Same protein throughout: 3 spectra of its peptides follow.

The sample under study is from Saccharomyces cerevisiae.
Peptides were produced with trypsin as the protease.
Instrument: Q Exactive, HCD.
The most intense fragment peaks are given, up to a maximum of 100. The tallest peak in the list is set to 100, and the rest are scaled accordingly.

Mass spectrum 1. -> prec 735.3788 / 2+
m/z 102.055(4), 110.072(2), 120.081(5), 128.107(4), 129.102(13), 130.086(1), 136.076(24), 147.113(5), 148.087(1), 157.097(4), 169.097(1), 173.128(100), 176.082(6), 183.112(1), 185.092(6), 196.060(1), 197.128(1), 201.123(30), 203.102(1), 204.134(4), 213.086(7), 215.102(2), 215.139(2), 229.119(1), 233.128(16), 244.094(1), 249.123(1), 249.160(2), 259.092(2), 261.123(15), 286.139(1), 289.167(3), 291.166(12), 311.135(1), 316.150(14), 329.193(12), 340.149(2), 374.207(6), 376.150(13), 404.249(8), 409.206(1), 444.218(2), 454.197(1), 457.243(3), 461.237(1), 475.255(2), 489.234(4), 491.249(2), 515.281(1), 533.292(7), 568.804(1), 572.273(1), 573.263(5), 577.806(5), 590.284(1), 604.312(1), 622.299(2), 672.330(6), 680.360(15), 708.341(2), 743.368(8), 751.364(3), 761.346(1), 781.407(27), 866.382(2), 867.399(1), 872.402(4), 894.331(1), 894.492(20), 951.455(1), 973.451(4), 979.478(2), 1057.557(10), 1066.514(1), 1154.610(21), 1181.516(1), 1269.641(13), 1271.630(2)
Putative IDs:
* TVDPYLTFELSGK [0.99]
Peak labels: imm E = 102.06; imm F = 120.08; y1-H2O = 129.10; y1-NH3 = 130.09; imm Y = 136.08; y1 = 147.11; a2 = 173.13; b2-H2O = 183.11; internal DP-CO = 185.09; internal LT-H2O = 197.13; b2 = 201.12; y2 = 204.13; internal DP = 213.09; internal VD = 215.10; internal LT = 215.14; internal PY-CO = 233.13; internal TF = 249.12; internal PY = 261.12; y3 = 291.17; b3 = 316.15; internal PYL = 374.21; internal DPY = 376.15; y4 = 404.25; internal PYLT = 475.26; internal DPYL = 489.23; internal LTFE = 491.25; y5-H2O = 515.28; y5 = 533.29; y10-H2O^2+ = 568.80; y10^2+ = 577.81; y6 = 680.36; internal PYLTFE = 751.36; y7 = 781.41; y8 = 894.49; y9 = 1057.56; b9 = 1066.51; y10 = 1154.61; y11 = 1269.64

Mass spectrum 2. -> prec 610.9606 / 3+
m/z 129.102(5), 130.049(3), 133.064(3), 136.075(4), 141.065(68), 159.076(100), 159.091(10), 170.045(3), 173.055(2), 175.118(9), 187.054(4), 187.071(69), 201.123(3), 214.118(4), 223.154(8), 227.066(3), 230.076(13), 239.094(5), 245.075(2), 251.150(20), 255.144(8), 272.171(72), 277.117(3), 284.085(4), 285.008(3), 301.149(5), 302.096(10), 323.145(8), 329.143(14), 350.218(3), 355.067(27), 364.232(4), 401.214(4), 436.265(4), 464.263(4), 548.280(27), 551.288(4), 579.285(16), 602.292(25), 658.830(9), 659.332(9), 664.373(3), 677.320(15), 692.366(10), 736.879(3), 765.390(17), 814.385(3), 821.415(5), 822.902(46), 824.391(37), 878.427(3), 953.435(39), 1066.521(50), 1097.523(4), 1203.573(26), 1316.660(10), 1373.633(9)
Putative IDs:
* GEDGGVLHLEFEFEPR [0.99]
Peak labels: a2 = 159.08; internal DG = 173.06; y1 = 175.12; b2 = 187.07; internal GGV = 214.12; internal LH-CO = 223.15; internal ED-H2O = 227.07; internal DGG = 230.08; internal ED = 245.08; internal LH = 251.15; y2-NH3 = 255.14; y2 = 272.17; internal EF = 277.12; b3-H2O = 284.09; b3 = 302.10; internal DGGV = 329.14; internal VLH = 350.22; internal LHL = 364.23; y3 = 401.21; y4 = 548.28; y9^2+ = 602.29; y10^2+ = 658.83; y10^2+ iso1 = 659.33; y5 = 677.32; y12^2+ = 736.88; y13^2+ = 765.39; y14-NH3^2+ = 814.39; y14^2+ = 822.90; y6 = 824.39; b9 = 878.43; y7 = 953.44; y8 = 1066.52; y9 = 1203.57; y10 = 1316.66

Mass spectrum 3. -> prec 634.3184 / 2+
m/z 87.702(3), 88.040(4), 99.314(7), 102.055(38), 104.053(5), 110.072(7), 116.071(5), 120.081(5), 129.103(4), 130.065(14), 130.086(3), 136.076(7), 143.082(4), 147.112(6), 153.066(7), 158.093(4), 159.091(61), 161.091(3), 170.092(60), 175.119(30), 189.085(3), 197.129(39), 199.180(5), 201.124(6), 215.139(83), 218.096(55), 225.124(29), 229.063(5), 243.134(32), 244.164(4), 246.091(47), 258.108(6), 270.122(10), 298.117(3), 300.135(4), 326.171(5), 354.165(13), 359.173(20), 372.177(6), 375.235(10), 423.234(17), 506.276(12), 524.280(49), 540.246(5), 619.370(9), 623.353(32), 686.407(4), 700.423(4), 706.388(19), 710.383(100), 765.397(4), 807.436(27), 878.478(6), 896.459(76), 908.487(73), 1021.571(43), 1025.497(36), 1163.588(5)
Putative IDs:
* ELEWSVTTFR [0.99]
Peak labels: a1 = 102.06; imm F = 120.08; y1-NH3 = 158.09; imm W = 159.09; y1 = 175.12; internal VT = 201.12; a2 = 215.14; b2-H2O = 225.12; b2 = 243.13; b3-H2O = 354.17; b3 = 372.18; y3 = 423.23; y4-H2O = 506.28; y4 = 524.28; b4-H2O = 540.25; y5 = 623.35; y6 = 710.38; y7 = 896.46; y8 = 1025.50

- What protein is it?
  Tricalbin-2 (TCB2, P48231).

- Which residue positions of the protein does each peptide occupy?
  TVDPYLTFELSGK (400-412), ELEWSVTTFR (905-914), GEDGGVLHLEFEFEPR (1093-1108).

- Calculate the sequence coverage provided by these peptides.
  39 of 1178 amino acid residues (3%).